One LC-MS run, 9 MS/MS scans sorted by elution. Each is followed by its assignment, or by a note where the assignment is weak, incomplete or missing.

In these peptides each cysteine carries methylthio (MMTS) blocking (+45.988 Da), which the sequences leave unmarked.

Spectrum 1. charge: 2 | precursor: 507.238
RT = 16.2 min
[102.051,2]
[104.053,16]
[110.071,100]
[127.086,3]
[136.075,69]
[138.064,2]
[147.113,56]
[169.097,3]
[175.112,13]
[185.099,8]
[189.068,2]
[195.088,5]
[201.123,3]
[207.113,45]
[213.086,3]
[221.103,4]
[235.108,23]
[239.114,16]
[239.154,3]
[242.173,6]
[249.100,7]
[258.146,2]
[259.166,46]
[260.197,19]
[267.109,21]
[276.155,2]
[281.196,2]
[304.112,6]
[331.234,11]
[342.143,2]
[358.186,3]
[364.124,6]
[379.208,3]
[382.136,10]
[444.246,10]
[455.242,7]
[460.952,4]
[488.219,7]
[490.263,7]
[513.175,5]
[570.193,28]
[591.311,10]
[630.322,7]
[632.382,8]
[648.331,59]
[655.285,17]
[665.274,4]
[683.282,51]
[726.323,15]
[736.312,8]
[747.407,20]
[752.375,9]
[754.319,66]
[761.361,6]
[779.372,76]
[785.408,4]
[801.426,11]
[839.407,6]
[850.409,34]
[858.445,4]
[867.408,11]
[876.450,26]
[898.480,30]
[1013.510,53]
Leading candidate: YAMGTSVER, fairly high, 90%
Calculated monoisotopic mass: 1012.4648 Da
Marked peaks:
[102.051,2] <?>
[104.053,16] <immonium M>
[110.071,100] <?>
[127.086,3] <?>
[136.075,69] <immonium Y>
[138.064,2] <?>
[147.113,56] <?>
[169.097,3] <?>
[175.112,13] <?>
[185.099,8] <?>
[189.068,2] <?>
[195.088,5] <?>
[201.123,3] <?>
[207.113,45] <a(2)>
[213.086,3] <?>
[221.103,4] <?>
[235.108,23] <b(2)>
[239.114,16] <?>
[239.154,3] <?>
[242.173,6] <?>
[249.100,7] <?>
[258.146,2] <?>
[259.166,46] <?>
[260.197,19] <?>
[267.109,21] <?>
[276.155,2] <?>
[281.196,2] <?>
[304.112,6] <?>
[331.234,11] <?>
[342.143,2] <?>
[358.186,3] <?>
[364.124,6] <?>
[379.208,3] <?>
[382.136,10] <?>
[444.246,10] <?>
[455.242,7] <?>
[460.952,4] <?>
[488.219,7] <?>
[490.263,7] <y(4)>
[513.175,5] <?>
[570.193,28] <?>
[591.311,10] <y(5)>
[630.322,7] <y(6)-H2O>
[632.382,8] <?>
[648.331,59] <y(6)>
[655.285,17] <?>
[665.274,4] <?>
[683.282,51] <?>
[726.323,15] <?>
[736.312,8] <?>
[747.407,20] <?>
[752.375,9] <?>
[754.319,66] <?>
[761.361,6] <y(7)-H2O>
[779.372,76] <y(7)>
[785.408,4] <?>
[801.426,11] <?>
[839.407,6] <?>
[850.409,34] <y(8)>
[858.445,4] <?>
[867.408,11] <?>
[876.450,26] <?>
[898.480,30] <?>
[1013.510,53] <?>

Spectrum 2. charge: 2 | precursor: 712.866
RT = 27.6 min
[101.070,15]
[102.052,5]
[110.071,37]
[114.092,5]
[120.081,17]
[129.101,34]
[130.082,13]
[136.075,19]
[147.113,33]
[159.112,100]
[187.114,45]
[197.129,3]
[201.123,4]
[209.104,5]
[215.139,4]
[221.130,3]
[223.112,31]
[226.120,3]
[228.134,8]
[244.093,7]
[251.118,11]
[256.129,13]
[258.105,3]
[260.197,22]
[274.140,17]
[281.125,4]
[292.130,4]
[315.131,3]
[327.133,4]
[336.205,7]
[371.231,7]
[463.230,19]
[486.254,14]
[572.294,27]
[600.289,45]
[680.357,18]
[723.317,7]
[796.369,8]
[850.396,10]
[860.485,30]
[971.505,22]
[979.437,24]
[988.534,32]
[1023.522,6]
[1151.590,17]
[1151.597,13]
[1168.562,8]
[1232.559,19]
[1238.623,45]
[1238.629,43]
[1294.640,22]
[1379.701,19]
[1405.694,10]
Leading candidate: SVSYQDDKLEIK, fairly high, 95%
Calculated monoisotopic mass: 1423.7195 Da
Marked peaks:
[101.070,15] <immonium Q>
[102.052,5] <?>
[110.071,37] <?>
[114.092,5] <?>
[120.081,17] <?>
[129.101,34] <y(1)-H2O>
[130.082,13] <?>
[136.075,19] <immonium Y>
[147.113,33] <y(1)>
[159.112,100] <a(2)>
[187.114,45] <?>
[197.129,3] <?>
[201.123,4] <?>
[209.104,5] <?>
[215.139,4] <?>
[221.130,3] <?>
[223.112,31] <?>
[226.120,3] <?>
[228.134,8] <?>
[244.093,7] <?>
[251.118,11] <?>
[256.129,13] <b(3)-H2O>
[258.105,3] <?>
[260.197,22] <y(2)>
[274.140,17] <b(3)>
[281.125,4] <?>
[292.130,4] <?>
[315.131,3] <?>
[327.133,4] <?>
[336.205,7] <?>
[371.231,7] <y(3)-H2O>
[463.230,19] <?>
[486.254,14] <y(8)-NH3²⁺>
[572.294,27] <?>
[600.289,45] <?>
[680.357,18] <?>
[723.317,7] <?>
[796.369,8] <?>
[850.396,10] <?>
[860.485,30] <?>
[971.505,22] <y(8)-NH3>
[979.437,24] <?>
[988.534,32] <y(8)>
[1023.522,6] <?>
[1151.590,17] <?>
[1151.597,13] <y(9)>
[1168.562,8] <?>
[1232.559,19] <?>
[1238.623,45] <?>
[1238.629,43] <y(10)>
[1294.640,22] <?>
[1379.701,19] <?>
[1405.694,10] <?>

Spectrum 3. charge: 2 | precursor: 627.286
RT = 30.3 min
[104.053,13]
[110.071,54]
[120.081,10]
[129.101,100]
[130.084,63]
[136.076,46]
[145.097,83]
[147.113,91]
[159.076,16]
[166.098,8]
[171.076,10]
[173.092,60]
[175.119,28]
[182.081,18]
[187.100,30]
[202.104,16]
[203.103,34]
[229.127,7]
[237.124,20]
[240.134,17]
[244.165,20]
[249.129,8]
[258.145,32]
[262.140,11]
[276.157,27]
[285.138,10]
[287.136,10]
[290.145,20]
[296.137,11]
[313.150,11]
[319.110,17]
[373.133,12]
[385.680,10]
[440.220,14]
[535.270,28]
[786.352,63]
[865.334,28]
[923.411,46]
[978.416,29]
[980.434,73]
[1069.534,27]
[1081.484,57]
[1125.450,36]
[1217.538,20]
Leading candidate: TATGHFTCLEK, high, 98%
Calculated monoisotopic mass: 1252.5580 Da
Marked peaks:
[104.053,13] <?>
[110.071,54] <immonium H>
[120.081,10] <immonium F>
[129.101,100] <y(1)-H2O>
[130.084,63] <y(1)-NH3>
[136.076,46] <?>
[145.097,83] <a(2)>
[147.113,91] <y(1)>
[159.076,16] <internal-TG>
[166.098,8] <?>
[171.076,10] <?>
[173.092,60] <b(2)>
[175.119,28] <?>
[182.081,18] <?>
[187.100,30] <?>
[202.104,16] <?>
[203.103,34] <?>
[229.127,7] <?>
[237.124,20] <?>
[240.134,17] <?>
[244.165,20] <?>
[249.129,8] <?>
[258.145,32] <y(2)-H2O>
[262.140,11] <?>
[276.157,27] <y(2)>
[285.138,10] <?>
[287.136,10] <?>
[290.145,20] <?>
[296.137,11] <internal-TGH>
[313.150,11] <b(4)-H2O>
[319.110,17] <?>
[373.133,12] <?>
[385.680,10] <?>
[440.220,14] <?>
[535.270,28] <?>
[786.352,63] <y(6)>
[865.334,28] <b(8)>
[923.411,46] <y(7)>
[978.416,29] <b(9)>
[980.434,73] <y(8)>
[1069.534,27] <?>
[1081.484,57] <y(9)>
[1125.450,36] <?>
[1217.538,20] <?>

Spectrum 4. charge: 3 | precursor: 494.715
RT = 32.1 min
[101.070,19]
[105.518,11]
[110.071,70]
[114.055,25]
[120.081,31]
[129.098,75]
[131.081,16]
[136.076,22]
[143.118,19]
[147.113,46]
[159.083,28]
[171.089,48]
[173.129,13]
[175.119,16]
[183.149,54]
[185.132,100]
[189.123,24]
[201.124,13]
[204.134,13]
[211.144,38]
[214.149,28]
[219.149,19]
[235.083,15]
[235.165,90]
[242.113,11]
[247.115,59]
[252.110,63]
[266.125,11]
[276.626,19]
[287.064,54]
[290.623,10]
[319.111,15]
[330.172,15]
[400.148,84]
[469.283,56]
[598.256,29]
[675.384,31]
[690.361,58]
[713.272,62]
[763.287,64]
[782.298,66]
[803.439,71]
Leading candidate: no peptide assigned

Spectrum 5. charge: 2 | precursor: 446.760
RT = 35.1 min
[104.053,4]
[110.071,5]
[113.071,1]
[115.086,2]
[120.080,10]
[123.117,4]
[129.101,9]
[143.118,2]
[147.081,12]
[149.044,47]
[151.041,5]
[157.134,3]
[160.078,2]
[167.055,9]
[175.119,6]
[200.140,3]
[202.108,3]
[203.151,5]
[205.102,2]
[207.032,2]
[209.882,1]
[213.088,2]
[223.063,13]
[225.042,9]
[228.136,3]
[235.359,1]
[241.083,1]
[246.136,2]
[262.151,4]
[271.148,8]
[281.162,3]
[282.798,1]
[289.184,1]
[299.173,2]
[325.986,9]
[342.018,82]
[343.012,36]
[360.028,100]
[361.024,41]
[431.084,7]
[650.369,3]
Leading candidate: unknown

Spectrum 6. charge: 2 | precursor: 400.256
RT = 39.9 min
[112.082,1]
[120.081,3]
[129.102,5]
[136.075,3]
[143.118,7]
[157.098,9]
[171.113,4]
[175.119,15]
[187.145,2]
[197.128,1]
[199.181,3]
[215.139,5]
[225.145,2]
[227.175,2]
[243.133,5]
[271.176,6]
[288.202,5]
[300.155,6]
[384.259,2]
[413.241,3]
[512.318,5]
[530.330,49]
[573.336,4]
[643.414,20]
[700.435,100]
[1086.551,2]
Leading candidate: VGIEIIR, fairly high, 90%
Calculated monoisotopic mass: 798.4963 Da
Marked peaks:
[112.082,1] <?>
[120.081,3] <?>
[129.102,5] <a(2)>
[136.075,3] <?>
[143.118,7] <internal-GI-CO>
[157.098,9] <b(2)>
[171.113,4] <internal-GI>
[175.119,15] <y(1)>
[187.145,2] <?>
[197.128,1] <?>
[199.181,3] <internal-II-CO>
[215.139,5] <internal-IE-CO>
[225.145,2] <?>
[227.175,2] <internal-II>
[243.133,5] <internal-IE>
[271.176,6] <y(2)-NH3>
[288.202,5] <y(2)>
[300.155,6] <internal-GIE>
[384.259,2] <y(3)-NH3>
[413.241,3] <internal-GIEI>
[512.318,5] <y(4)-H2O>
[530.330,49] <y(4)>
[573.336,4] <?>
[643.414,20] <y(5)>
[700.435,100] <y(6)>
[1086.551,2] <?>

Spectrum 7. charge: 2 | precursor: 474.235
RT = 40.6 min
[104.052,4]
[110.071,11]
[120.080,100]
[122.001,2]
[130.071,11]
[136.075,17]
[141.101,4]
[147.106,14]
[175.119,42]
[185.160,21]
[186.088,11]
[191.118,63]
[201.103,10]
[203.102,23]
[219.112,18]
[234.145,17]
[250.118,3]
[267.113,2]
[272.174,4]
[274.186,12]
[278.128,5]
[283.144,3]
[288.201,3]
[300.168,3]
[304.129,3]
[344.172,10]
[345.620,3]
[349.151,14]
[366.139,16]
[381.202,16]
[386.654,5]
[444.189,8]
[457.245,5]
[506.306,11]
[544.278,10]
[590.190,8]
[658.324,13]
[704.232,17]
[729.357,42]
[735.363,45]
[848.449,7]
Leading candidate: AFANYFSK, medium, 65%
Marked peaks:
[104.052,4] <?>
[110.071,11] <?>
[120.080,100] <immonium F>
[122.001,2] <?>
[130.071,11] <?>
[136.075,17] <immonium Y>
[141.101,4] <?>
[147.106,14] <?>
[175.119,42] <?>
[185.160,21] <?>
[186.088,11] <internal-AN>
[191.118,63] <a(2)>
[201.103,10] <b(2)-H2O>
[203.102,23] <?>
[219.112,18] <b(2)>
[234.145,17] <y(2)>
[250.118,3] <?>
[267.113,2] <?>
[272.174,4] <?>
[274.186,12] <?>
[278.128,5] <?>
[283.144,3] <?>
[288.201,3] <?>
[300.168,3] <?>
[304.129,3] <?>
[344.172,10] <?>
[345.620,3] <?>
[349.151,14] <internal-ANY>
[366.139,16] <?>
[381.202,16] <?>
[386.654,5] <?>
[444.189,8] <?>
[457.245,5] <?>
[506.306,11] <?>
[544.278,10] <y(4)>
[590.190,8] <?>
[658.324,13] <y(5)>
[704.232,17] <?>
[729.357,42] <y(6)>
[735.363,45] <?>
[848.449,7] <?>

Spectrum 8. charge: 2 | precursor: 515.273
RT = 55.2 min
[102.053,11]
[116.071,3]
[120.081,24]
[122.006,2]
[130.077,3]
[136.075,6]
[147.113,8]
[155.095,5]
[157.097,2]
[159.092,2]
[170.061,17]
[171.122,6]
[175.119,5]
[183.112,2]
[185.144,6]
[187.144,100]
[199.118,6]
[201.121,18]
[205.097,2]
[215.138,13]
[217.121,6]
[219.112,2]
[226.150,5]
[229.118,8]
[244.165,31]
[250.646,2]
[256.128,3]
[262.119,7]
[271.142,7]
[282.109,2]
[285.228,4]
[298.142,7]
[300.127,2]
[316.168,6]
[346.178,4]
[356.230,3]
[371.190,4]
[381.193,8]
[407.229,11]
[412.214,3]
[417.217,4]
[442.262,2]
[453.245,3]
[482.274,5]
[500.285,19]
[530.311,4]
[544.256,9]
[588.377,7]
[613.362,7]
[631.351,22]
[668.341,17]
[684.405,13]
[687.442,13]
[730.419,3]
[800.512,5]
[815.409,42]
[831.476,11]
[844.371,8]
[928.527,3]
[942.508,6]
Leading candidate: TIFGGFYPK, medium, 75%
Marked peaks:
[102.053,11] <?>
[116.071,3] <?>
[120.081,24] <immonium F>
[122.006,2] <?>
[130.077,3] <?>
[136.075,6] <immonium Y>
[147.113,8] <y(1)>
[155.095,5] <?>
[157.097,2] <?>
[159.092,2] <?>
[170.061,17] <?>
[171.122,6] <?>
[175.119,5] <?>
[183.112,2] <?>
[185.144,6] <?>
[187.144,100] <a(2)>
[199.118,6] <?>
[201.121,18] <?>
[205.097,2] <internal-FG>
[215.138,13] <b(2)>
[217.121,6] <?>
[219.112,2] <?>
[226.150,5] <?>
[229.118,8] <?>
[244.165,31] <y(2)>
[250.646,2] <?>
[256.128,3] <?>
[262.119,7] <internal-FGG>
[271.142,7] <?>
[282.109,2] <?>
[285.228,4] <?>
[298.142,7] <?>
[300.127,2] <?>
[316.168,6] <?>
[346.178,4] <?>
[356.230,3] <?>
[371.190,4] <?>
[381.193,8] <?>
[407.229,11] <y(3)>
[412.214,3] <?>
[417.217,4] <?>
[442.262,2] <?>
[453.245,3] <?>
[482.274,5] <?>
[500.285,19] <?>
[530.311,4] <?>
[544.256,9] <?>
[588.377,7] <?>
[613.362,7] <?>
[631.351,22] <?>
[668.341,17] <y(6)>
[684.405,13] <?>
[687.442,13] <?>
[730.419,3] <?>
[800.512,5] <?>
[815.409,42] <y(7)>
[831.476,11] <?>
[844.371,8] <?>
[928.527,3] <?>
[942.508,6] <?>

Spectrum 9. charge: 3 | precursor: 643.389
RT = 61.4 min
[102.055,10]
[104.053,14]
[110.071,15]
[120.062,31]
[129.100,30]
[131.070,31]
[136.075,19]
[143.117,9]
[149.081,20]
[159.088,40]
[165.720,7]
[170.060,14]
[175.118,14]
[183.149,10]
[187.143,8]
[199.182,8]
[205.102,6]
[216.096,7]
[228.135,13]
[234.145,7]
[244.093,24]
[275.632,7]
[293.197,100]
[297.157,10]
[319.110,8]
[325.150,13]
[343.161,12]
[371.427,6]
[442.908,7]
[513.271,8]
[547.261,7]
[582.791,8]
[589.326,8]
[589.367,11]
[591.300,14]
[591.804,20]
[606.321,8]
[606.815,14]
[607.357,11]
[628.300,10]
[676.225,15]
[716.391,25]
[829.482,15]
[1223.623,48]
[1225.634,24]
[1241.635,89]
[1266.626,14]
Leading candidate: no peptide assigned

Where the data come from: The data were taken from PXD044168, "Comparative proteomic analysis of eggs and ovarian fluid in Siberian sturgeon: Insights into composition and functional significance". The sample was sourced from Acipenser baerii. Enzyme used for proteolysis: trypsin. The peptides were measured on Orbitrap Exploris 480.